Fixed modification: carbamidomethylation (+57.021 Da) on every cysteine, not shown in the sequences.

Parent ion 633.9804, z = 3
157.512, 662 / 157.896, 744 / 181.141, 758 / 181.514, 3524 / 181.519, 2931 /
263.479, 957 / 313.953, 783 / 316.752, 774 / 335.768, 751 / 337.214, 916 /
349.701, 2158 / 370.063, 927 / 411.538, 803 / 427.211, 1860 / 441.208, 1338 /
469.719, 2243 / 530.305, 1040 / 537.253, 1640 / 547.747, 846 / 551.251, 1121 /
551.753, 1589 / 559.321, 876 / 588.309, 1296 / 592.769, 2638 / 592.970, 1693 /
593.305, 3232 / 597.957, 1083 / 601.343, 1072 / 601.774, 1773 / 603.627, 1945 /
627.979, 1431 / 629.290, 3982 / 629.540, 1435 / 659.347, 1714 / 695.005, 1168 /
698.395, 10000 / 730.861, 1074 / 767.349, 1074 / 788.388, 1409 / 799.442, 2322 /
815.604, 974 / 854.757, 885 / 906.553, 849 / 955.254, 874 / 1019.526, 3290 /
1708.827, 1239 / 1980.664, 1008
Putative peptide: VGFHMATHGYTPAQVQR
ID confidence: probable
Close rivals: none
Modified residues: none
Theoretical neutral mass: 1898.9210 Da
Precursor mass error: -0.8 ppm
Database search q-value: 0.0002
Neutral mass: 1898.919 Da
Order taken from the database: V1-H8, Q14-R17
Fragment ions:
| m/z | ion |
|---|---|
| 349.701 | y6 2+ |
| 441.208 | b8 2+ |
| 469.719 | b9 2+ |
| 530.305 | y4 |
| 551.251 | b10 2+ |
| 592.769 | b11-H2O 2+ |
| 601.343 | y5 |
| 601.774 | b11 2+ |
| 627.979 | precursor-H2O 3+ |
| 698.395 | y6 |
| 799.442 | y7 |
| 1019.526 | y9 |

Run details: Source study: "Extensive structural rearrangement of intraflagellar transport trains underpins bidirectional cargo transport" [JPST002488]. Origin (species): Chlamydomonas reinhardtii. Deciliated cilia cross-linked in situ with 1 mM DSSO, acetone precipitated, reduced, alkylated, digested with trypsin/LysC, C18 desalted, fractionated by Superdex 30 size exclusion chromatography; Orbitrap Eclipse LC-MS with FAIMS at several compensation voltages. Digestion protease: trypsin. Data were collected on Orbitrap Eclipse.